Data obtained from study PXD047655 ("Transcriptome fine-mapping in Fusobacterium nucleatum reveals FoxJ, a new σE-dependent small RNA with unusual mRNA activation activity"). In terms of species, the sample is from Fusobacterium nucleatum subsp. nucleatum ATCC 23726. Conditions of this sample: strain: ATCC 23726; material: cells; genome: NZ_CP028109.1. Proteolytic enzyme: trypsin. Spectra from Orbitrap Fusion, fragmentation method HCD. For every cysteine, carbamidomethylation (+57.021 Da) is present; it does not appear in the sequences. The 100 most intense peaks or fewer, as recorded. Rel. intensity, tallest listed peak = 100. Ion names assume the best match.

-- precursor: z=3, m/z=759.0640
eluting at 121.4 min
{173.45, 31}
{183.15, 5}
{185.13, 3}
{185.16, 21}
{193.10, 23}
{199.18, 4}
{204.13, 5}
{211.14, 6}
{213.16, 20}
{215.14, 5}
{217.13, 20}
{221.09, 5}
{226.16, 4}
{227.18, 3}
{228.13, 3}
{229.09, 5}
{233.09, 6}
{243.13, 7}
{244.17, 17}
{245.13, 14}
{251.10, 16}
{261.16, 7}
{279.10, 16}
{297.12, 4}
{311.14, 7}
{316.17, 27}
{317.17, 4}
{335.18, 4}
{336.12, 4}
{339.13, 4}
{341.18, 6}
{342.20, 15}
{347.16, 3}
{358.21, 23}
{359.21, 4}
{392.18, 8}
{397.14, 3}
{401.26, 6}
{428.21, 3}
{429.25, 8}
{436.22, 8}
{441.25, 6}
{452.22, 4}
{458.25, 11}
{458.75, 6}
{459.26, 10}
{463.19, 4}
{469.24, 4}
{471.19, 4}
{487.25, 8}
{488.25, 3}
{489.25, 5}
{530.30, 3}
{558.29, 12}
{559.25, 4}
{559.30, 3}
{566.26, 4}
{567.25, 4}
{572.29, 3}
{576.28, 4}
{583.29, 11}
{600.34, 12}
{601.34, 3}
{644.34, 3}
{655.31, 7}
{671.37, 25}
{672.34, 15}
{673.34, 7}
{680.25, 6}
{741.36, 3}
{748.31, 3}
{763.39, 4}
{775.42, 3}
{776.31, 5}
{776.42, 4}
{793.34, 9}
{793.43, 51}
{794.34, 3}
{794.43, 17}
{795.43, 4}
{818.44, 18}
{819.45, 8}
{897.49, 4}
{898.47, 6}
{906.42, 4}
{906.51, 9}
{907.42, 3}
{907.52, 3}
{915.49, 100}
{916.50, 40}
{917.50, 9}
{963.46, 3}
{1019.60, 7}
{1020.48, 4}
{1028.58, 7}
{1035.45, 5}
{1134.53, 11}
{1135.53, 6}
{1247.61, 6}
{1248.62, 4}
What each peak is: 244.17 -> y2; 358.21 -> y3; 487.25 -> y4; 600.34 -> y5; 671.37 -> y6; 818.44 -> y7; 915.49 -> y8; 458.25 -> y8^2; 1028.58 -> y9; 213.16 -> b2; 342.20 -> b3; 672.34 -> b6; 963.46 -> b9; 1020.48 -> b10; 1134.53 -> b11; 1247.61 -> b12; 226.16 -> y2-H2O; 341.18 -> y3-NH3; 469.24 -> y4-H2O; 897.49 -> y8-H2O; 898.47 -> y8-NH3; 793.43 -> y15-H2O^2; 741.36 -> b7-H2O; 185.16 -> a2; 644.34 -> a6; 183.15 -> int. IP-CO; 185.13 -> int. AL; 199.18 -> int. II-CO; 211.14 -> int. IP; 215.14 -> int. LE-CO; 217.13 -> int. PF-CO; 227.18 -> int. II; 228.13 -> int. NI; 229.09 -> int. GGN; 243.13 -> int. LE; 245.13 -> int. PF; 316.17 -> int. PFA; 428.21 -> int. ALEN; 429.25 -> int. IPFA; 558.29 -> int. PFALE; 317.17 -> int. PFA isotope; 359.21 -> y3 isotope; 458.75 -> y8^2 isotope; 488.25 -> y4 isotope; 559.30 -> int. PFALE isotope; 601.34 -> y5 isotope; 673.34 -> b6 isotope; 819.45 -> y7 isotope; 916.50 -> y8 isotope; 917.50 -> y8 2nd isotope; 1135.53 -> b11 isotope; 1248.62 -> b12 isotope
Call: VLEIGCSFGGNIIPFALENPK
Confidence in the match: 99%
PTMs: only the fixed ones
Chemical formula: C104H163N25O30S
Intensity explained: 66%
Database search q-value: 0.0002
Taxon: Fusobacterium nucleatum
Observed mass: 2274.170 Da
Order not fixed by the main ion series: V1-L2, I4-C6, S7-G9, P20-K21